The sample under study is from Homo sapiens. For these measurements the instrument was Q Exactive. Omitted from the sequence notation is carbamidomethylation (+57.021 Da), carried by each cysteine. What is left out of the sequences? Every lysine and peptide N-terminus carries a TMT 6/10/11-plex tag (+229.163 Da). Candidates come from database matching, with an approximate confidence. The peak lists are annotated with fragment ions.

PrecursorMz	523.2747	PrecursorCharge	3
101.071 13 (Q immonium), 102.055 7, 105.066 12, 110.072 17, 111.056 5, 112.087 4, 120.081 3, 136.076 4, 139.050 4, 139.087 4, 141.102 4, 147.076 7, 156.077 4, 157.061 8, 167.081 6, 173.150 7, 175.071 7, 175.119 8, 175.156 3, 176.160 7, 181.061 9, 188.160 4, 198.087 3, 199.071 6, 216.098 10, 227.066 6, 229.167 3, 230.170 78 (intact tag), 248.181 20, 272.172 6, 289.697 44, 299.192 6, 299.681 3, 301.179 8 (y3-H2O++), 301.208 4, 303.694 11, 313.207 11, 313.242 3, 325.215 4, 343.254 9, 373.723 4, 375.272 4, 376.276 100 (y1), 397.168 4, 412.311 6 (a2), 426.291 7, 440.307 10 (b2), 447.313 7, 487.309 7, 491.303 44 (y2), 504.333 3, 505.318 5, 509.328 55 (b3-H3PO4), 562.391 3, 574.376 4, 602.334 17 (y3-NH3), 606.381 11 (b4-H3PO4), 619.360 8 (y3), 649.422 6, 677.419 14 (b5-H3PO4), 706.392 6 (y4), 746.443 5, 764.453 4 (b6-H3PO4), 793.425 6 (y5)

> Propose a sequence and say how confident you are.
PLS[Phospho]PASSQDK
Confidence in the match: 99%

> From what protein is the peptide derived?
Signal-transducing adaptor protein 2 (STAP2, Q9UGK3), residues 287 to 296.

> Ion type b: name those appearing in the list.
b2.

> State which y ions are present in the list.
y1, y2, y3, y4 and y5.